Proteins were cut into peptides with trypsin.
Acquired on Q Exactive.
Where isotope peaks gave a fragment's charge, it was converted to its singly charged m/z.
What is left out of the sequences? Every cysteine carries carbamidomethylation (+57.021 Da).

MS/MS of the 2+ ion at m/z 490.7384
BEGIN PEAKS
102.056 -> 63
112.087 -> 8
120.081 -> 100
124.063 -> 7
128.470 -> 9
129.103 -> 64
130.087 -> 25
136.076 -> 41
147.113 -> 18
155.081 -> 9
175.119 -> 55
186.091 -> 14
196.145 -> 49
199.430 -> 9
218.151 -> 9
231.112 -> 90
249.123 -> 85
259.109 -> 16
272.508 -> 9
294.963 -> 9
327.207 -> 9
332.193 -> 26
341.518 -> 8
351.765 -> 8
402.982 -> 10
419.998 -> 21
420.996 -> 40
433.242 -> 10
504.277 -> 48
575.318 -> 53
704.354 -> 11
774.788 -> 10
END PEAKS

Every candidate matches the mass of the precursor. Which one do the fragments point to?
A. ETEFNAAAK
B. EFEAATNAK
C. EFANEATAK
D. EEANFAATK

(B)

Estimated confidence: near certain
Peak labels: 120.08 imm F; 249.12 a2; 129.10 y1-18; 102.06 a1; 575.32 y6; 504.28 y5; 332.19 y3; 130.09 y1-17; 147.11 y1; 259.11 b2-18; 704.35 y7; 433.24 y4; 218.15 y2